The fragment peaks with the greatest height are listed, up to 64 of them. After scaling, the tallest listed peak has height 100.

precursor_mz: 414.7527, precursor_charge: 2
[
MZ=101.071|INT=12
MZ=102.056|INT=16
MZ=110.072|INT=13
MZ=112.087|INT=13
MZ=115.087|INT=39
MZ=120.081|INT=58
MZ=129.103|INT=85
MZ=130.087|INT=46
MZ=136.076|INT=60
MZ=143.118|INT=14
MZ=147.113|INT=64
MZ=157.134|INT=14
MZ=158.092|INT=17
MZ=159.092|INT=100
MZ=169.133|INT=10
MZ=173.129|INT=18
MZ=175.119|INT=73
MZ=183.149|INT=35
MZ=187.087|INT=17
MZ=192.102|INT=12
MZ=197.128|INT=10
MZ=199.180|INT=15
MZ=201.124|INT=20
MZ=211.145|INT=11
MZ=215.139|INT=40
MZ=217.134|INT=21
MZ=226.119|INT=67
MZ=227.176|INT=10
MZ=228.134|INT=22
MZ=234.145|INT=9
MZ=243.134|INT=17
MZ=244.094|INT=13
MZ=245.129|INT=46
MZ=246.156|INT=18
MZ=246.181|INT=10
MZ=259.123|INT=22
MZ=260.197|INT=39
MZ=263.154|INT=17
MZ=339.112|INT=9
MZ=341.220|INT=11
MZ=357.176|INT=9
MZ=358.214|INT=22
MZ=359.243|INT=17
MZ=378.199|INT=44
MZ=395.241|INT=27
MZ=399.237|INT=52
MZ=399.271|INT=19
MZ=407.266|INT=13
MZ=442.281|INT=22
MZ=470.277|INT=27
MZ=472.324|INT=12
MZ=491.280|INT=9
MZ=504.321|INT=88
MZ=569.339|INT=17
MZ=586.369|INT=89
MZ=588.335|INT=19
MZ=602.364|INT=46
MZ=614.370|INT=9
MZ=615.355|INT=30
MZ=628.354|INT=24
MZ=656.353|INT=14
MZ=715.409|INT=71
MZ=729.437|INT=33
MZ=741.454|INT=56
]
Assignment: IENLLAR [0.99]
Modified residues: none | Formula: C36H65N11O11 | Explained intensity: 23% | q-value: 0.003 | Observed mass: 827.491 Da
Fragment annotation:
immonium E	102.056
immonium R-NH3	112.087
y1-NH3	158.092
y1	175.119
a2	215.139
b2	243.134
y2	246.156
internal NLL	341.220
b3	357.176
y6^2	358.214
y3	359.243
y4	472.324
y5-NH3	569.339
y5	586.369
y6	715.409

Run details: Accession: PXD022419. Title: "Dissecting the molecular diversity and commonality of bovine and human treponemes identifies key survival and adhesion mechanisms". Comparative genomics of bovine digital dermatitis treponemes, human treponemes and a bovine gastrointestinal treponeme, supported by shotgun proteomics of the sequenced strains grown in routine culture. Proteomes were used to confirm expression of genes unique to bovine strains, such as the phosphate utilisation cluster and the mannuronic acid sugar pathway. Sample conditions: material: cell pellet. Proteins were subjected to digestion with trypsin. Mass spectrometer used: Q Exactive.